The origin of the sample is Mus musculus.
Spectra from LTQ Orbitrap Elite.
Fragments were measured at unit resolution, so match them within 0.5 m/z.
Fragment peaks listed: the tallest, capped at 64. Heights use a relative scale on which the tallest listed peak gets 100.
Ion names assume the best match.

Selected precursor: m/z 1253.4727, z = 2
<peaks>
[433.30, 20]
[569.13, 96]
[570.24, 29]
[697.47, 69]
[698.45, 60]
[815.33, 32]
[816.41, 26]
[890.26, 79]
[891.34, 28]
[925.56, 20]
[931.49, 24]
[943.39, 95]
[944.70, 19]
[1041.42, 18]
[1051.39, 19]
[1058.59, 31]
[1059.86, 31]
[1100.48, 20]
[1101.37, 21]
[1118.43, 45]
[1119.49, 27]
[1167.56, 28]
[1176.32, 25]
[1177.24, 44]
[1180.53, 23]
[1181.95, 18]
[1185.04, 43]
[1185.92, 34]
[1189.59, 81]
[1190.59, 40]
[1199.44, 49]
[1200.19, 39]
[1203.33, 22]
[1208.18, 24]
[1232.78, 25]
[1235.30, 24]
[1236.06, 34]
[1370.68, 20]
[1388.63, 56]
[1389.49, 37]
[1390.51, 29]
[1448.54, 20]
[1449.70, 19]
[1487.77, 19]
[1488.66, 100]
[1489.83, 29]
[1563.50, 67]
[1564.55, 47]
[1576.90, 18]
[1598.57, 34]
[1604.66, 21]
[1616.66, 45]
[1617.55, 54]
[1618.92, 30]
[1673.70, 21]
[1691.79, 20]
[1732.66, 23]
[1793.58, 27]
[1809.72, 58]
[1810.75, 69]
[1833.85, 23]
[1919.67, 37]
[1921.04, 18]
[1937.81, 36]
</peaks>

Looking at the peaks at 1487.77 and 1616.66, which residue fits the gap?
A residue mass of 129.04, that of glutamate (E), matches the observed gap of 128.89.

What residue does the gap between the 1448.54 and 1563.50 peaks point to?
The spacing comes out at 114.96. That corresponds to aspartate (D), residue mass 115.03.

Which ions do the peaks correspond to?
697.47 y5, 943.39 y7 +MD, 1058.59 y8 +D, 1388.63 y11 +NSE, 1487.77 y12 +V, 1616.66 y13 +E, 1919.67 y16 +STD, 1185.04 y19 2+ +C[+57.0215]EC[+57.0215], 890.26 b7, 1118.43 b9 +EV, 1448.54 b12 +NSE, 1563.50 b13 +D, 1809.72 b15 +MD, 1180.53 b19 2+, 1041.42 y8-NH3, 569.13 b4-H2O, 1100.48 b9-H2O, 1101.37 b9-NH3, 570.24 b4-H2O 13C, 891.34 b7 13C, 1119.49 b9 13C, 1389.49 y11 13C, 1449.70 b12 13C, 1564.55 b13 13C, 1617.55 y13 13C, 1810.75 b15 13C

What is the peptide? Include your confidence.
HC[+57.0215]EC[+57.0215]STDEVNSEDMDAYC[+57.0215]RK
Estimated confidence: 0.99

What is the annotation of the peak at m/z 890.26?
At m/z 890.26: b7, corresponding to the first 7 residues (HCECSTD), charge 1+.

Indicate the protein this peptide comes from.
Integrin beta-1 (Itgb1, P09055), residues 499 to 518.

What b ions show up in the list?
b7, b9, b12, b13, b15 and b19.

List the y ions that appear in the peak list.
y5, y7, y8, y11, y12, y13, y16 and y19.